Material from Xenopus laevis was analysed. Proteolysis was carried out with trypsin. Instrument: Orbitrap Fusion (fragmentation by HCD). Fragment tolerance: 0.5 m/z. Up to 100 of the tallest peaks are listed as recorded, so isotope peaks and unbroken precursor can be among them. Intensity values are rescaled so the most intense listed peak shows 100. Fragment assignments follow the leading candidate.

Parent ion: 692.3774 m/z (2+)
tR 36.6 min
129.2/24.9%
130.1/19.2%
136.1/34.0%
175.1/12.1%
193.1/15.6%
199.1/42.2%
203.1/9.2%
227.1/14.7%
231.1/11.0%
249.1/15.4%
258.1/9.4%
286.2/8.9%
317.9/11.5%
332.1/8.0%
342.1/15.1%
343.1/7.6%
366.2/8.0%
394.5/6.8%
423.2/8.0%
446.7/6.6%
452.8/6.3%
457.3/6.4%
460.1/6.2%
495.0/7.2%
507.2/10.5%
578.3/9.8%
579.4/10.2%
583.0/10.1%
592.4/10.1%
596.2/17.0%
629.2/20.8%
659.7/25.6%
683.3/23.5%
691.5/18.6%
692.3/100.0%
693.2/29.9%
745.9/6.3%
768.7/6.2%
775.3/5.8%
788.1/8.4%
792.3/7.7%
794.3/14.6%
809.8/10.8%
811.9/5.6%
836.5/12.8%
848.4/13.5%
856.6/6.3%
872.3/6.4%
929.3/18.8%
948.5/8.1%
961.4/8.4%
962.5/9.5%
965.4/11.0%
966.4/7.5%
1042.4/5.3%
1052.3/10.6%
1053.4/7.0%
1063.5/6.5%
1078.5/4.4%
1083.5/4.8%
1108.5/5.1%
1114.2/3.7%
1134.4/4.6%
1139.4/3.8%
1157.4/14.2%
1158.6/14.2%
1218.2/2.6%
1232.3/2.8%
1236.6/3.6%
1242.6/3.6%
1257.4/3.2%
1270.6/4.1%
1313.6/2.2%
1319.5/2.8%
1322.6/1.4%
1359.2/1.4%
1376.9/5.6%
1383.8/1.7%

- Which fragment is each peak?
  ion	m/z
y2 +SS	193.1
y4 +TE	423.2
y7 +KQL	792.3
y8 +H	929.3
y9 +L	1042.4
y10 +D	1157.4
y10++	579.4
y11 +I	1270.6
b2 +II	227.1
b3 +D	342.1
b5 +LH	592.4
b7 +KQ	848.4
b8 +L	961.4
b10++ +TE	596.2
y2-H2O	175.1
y7-NH3	775.3
a2	199.1
p-H2O++	683.3

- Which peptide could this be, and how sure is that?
  - IIDLHKQLTESS | near certain, 99%

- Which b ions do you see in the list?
  b2, b3, b5, b7, b8 and b10.